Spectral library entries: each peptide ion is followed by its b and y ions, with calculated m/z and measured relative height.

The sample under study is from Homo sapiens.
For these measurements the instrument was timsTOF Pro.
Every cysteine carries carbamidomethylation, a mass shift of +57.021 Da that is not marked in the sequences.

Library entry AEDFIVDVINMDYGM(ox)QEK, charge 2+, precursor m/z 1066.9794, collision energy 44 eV
886.361 / 100% (y7)
675.335 / 96% (b6)
576.266 / 88% (b5)
316.114 / 70% (b3)
771.334 / 61% (y6)
1002.514 / 61% (b9)
1458.624 / 61% (y12)
463.182 / 59% (b4)
790.362 / 54% (b7)
1244.529 / 41% (y10)
1557.692 / 20% (y13)
1131.445 / 19% (y9)
889.430 / 18% (b8)

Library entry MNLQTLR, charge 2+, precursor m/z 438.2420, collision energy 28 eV
246.091 / 100% (b2)
389.251 / 76% (y3)
517.309 / 65% (y4)
630.393 / 61% (y5)
288.203 / 59% (y2)
744.436 / 58% (y6)
588.281 / 43% (b5)
359.175 / 36% (b3)

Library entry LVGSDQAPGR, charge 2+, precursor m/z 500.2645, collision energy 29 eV
787.369 / 100% (y8)
730.348 / 36% (y7)
400.230 / 27% (y4)
643.316 / 23% (y6)
528.289 / 22% (y5)
886.438 / 21% (y9)
600.299 / 15% (b6)
329.193 / 10% (y3)

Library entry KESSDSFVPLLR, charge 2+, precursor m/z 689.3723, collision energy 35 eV
547.236 / 100% (b5)
1033.568 / 90% (y9)
1249.642 / 87% (y11)
498.340 / 78% (y4)
597.408 / 72% (y5)
1120.600 / 65% (y10)
880.405 / 62% (b8)
744.477 / 51% (y6)
946.536 / 50% (y8)
781.336 / 46% (b7)
831.509 / 19% (y7)

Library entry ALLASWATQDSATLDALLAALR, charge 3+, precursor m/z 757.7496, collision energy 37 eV
298.213 / 100% (b3)
359.240 / 98% (y3)
727.482 / 90% (y7)
642.361 / 84% (b6)
656.445 / 75% (y6)
543.361 / 74% (y5)
1316.648 / 60% (b13)
1329.737 / 60% (y13)
430.277 / 58% (y4)
842.509 / 57% (y8)

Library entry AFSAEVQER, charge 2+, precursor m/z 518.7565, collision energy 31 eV
432.220 / 100% (y3)
818.400 / 72% (y7)
531.289 / 59% (y4)
660.331 / 46% (y5)
965.469 / 34% (y8)
731.368 / 33% (y6)

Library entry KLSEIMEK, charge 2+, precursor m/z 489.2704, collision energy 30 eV
736.355 / 100% (y6)
849.439 / 82% (y7)
571.345 / 80% (b5)
520.280 / 78% (y4)
407.196 / 72% (y3)
702.385 / 65% (b6)
831.428 / 51% (b7)
242.186 / 50% (b2)
649.323 / 46% (y5)

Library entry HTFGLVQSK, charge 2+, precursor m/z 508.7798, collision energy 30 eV
879.493 / 100% (y8)
556.288 / 77% (b5)
239.114 / 65% (b2)
362.203 / 59% (y3)
461.272 / 59% (y4)
631.377 / 50% (y6)
870.447 / 49% (b8)
783.415 / 48% (b7)
234.145 / 48% (y2)
655.356 / 41% (b6)
778.446 / 35% (y7)
574.356 / 31% (y5)

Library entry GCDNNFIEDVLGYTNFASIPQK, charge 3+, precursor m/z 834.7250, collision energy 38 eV
372.224 / 100% (y3)
821.325 / 43% (b7)
904.489 / 38% (y8)
572.340 / 38% (y5)
584.803 / 35% (y10++)
485.308 / 33% (y4)
503.272 / 33% (y9++)
643.377 / 26% (y6)
1225.621 / 24% (y11)
1164.463 / 18% (b10)
1168.600 / 17% (y10)
708.241 / 14% (b6)
1334.568 / 12% (b12)
1005.536 / 9% (y9)
1065.394 / 9% (b9)
950.367 / 8% (b8)
790.446 / 7% (y7)